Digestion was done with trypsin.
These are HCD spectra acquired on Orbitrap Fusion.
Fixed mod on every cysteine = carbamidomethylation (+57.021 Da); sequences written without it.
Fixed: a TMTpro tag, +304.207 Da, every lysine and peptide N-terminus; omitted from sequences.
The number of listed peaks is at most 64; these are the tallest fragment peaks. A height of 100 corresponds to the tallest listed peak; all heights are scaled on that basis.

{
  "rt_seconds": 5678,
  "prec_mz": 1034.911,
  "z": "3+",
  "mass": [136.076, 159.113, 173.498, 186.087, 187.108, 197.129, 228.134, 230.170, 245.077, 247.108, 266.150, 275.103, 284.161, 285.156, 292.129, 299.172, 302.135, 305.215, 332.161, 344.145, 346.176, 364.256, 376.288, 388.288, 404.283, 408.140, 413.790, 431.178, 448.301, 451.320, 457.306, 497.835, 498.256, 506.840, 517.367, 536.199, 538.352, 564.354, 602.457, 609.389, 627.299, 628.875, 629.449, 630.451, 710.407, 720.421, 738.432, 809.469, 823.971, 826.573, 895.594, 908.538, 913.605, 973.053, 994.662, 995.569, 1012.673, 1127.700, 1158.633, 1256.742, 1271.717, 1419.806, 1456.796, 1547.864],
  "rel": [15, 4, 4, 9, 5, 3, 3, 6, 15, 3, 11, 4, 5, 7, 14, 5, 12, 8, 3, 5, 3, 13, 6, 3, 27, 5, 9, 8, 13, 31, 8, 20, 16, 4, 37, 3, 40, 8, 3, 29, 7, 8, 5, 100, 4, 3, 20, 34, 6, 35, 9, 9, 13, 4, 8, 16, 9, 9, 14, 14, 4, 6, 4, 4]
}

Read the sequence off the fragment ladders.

The precursor has m/z 1034.911 and charge 3+, which gives a neutral mass of 3101.711 Da.

y ladder, read from the C-terminal end, beginning with water plus a proton (19.018):
y1 451.320: +432.302 = K(+304.21)
y2 538.352: +87.032 = S
y3 609.389: +71.037 = A
y4 738.432: +129.043 = E
y5 809.469: +71.037 = A
y6 908.538: +99.069 = V
y7 995.569: +87.031 = S
y8 1158.633: +163.064 = Y
y9 1271.717: +113.084 = L/I
y11 1456.796: +185.079 = a mass that would fit A + N, or G + Q
What is left from the last y ion to MH+: 1645.92 = a gap (residues unknown)

b series from the N-terminal end, starting value H+ (1.007):
b1 404.283: +403.276 = V with the terminal +304.21
b2 517.367: +113.084 = L/I
b3 630.451: +113.084 = L/I
b5 826.573: +196.122 = a mass that would fit P + V
b6 913.605: +87.032 = S
b7 1012.673: +99.068 = V
b8 1127.700: +115.027 = D
b9 1256.742: +129.042 = E
b10 1419.806: +163.064 = Y
b11 1547.864: +128.058 = Q

Between the cleavages of b 1547.864 and y 1456.796, by the precursor mass: 99.07 = V

These steps get as far as VLL{196.122}SVDEYQV{185.079}LYSVAEASK, leaving the gaps open. Any L could be I.

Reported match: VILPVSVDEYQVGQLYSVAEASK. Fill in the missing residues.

196.122: PV, 196.121 by calculation
185.079: GQ, 185.080 by calculation
The whole peptide comes to 3101.715 Da, against 3101.711 measured.

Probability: 0.99
Peak identities: 630.451: b3, 538.352: y2, 517.367: b2, 826.573: b5, 809.469: y5, 451.320: y1, 609.389: y3, 404.283: b1, 738.432: y4, 498.256: internal PVSVD, 995.569: y7, 245.077: internal DE, 136.076: immonium Y, 1158.633: y8, 292.129: internal YQ, 1256.742: b9, 913.605: b6, 302.135: internal SVD, 266.150: internal PVS-18, 908.538: y6, 1012.673: b7, 895.594: b6-18, 1127.700: b8, 186.087: internal GQ, 431.178: internal SVDE, 994.662: b7-18, 305.215: tag ion, 285.156: internal QVG, 627.299: internal PVSVDE, 376.288: a1, 1419.806: b10, 344.145: internal VDE, 284.161: internal PVS, 187.108: internal VS, 408.140: internal DEY, 299.172: internal GQL, 1456.796: y11, 159.113: internal VS-28, 1271.717: y9, 1547.864: b11, 602.457: a3, 197.129: internal PV, 720.421: y4-18, 536.199: internal DEYQ, 228.134: internal QV